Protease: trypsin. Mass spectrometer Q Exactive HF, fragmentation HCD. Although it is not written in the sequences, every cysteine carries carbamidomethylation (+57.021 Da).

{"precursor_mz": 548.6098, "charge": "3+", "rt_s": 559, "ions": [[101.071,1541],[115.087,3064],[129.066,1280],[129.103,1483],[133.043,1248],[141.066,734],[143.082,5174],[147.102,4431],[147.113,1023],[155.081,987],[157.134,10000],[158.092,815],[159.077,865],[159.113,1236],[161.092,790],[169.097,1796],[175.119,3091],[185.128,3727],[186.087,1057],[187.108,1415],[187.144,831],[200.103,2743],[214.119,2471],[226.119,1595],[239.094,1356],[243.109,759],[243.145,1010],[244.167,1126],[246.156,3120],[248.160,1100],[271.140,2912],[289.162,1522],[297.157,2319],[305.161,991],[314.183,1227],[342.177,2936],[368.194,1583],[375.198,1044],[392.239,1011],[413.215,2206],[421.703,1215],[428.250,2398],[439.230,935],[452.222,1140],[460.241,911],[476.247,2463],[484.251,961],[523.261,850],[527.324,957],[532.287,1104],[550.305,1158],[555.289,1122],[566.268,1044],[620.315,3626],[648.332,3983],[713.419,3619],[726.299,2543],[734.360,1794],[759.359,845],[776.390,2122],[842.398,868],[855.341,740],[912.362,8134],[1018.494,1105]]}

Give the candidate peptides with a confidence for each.
AAAGAAAAAGGQQTATEAR
Match confidence: firm
Other contenders: -

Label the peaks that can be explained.
Imm-Q (101.071) | a2 (115.087) | b2 (143.082) | y1-17 (158.092) | y1 (175.119) | internal AGG (186.087) | internal AAG (200.103) | b3 (214.119) | internal GGQ (243.109) | a4 (243.145) | y2 (246.156) | b4 (271.140) | a5 (314.183) | b5 (342.177) | y3 (375.198) | b6 (413.215) | y4 (476.247) | b7 (484.251) | b8 (555.289) | y6 (648.332) | y7-17 (759.359) | y7 (776.390) | y10 (1018.494)

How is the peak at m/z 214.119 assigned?
m/z 214.119: b3, the first 3 residues (AAA), charge 1+.

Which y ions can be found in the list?
y1, y2, y3, y4, y6, y7 and y10.

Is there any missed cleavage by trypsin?
Count: 0.